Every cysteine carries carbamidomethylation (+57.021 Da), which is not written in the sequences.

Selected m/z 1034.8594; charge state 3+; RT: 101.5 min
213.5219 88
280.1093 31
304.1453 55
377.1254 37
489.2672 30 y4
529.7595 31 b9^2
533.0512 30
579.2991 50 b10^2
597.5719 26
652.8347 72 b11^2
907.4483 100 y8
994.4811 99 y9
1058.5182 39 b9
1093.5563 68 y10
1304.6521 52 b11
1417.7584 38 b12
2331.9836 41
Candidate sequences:
* RPLSYPQTDVFLVCFSVVSPSSFENVK | 90%
Mods: only the fixed ones
Formula: C142H216N34O42S
Matched intensity: 65%
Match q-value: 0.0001
Taxon: Homo sapiens
Termini: one end was not made by the enzyme

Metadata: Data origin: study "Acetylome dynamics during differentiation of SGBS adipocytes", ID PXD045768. The sample material stems from Homo sapiens. Sample conditions: strain: SGBS; material: differentiating adipocytes (cells); treatment: adipogenic differentiation; extract: acetyl-lysine immunoaffinity enriched peptides. For digestion, trypsin was used. Which instrument? Q Exactive HF.